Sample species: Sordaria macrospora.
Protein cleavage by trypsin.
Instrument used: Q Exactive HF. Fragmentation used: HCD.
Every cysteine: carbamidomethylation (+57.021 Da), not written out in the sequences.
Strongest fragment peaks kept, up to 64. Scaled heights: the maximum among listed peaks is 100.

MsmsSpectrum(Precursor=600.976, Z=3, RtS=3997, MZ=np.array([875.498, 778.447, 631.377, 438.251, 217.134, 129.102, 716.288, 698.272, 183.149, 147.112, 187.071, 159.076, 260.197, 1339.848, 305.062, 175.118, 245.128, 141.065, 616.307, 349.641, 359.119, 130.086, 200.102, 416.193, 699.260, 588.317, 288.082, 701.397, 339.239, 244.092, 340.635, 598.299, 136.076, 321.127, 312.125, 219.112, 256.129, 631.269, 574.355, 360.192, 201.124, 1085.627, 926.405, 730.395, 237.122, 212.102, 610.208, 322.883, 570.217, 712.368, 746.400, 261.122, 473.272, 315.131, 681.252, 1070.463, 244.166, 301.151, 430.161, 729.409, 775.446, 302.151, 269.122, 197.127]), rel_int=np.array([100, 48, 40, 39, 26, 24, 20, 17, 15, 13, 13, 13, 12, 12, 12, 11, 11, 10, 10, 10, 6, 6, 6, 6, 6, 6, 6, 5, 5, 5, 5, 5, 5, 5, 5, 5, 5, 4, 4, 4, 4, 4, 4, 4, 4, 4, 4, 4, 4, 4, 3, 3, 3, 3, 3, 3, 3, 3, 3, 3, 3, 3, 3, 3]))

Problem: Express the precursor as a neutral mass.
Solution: With 1.00728 as the proton mass, (m/z − 1.00728) × 3 = 1799.906 Da.

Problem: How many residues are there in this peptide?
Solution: Peptide length = 18 residues.

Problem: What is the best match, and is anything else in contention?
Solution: ADGDAQTGPLPFGNSLLK 0.99

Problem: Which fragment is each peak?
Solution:
129.102	y1-H2O
130.086	y1-NH3
147.112	y1
159.076	a2
187.071	b2
200.102	int. AQ
201.124	int. SL
217.134	int. PF-CO
244.092	b3
245.128	int. PF
256.129	int. TGP
260.197	y2
288.082	int. DGD
301.151	int. AQT
302.151	int. PFG
315.131	int. DAQ
359.119	b4
416.193	int. PFGN
430.161	b5
438.251	y8++
574.355	y5
616.307	int. PFGNSL
631.377	y6
698.272	b8-H2O
699.260	b8-NH3
716.288	b8
778.447	y7
875.498	y8
1085.627	y10

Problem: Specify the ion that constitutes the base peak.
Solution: Ion: y8. m/z: 875.498. Corresponds to the last 8 residues (PFGNSLLK), charge 1+.

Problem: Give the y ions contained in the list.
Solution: y1, y2, y5, y6, y7, y8 and y10.

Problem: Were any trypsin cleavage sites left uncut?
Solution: No missed sites.

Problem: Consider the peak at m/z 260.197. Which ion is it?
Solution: The ion y2 accounts for m/z 260.197: the last 2 residues (LK), charge 1+.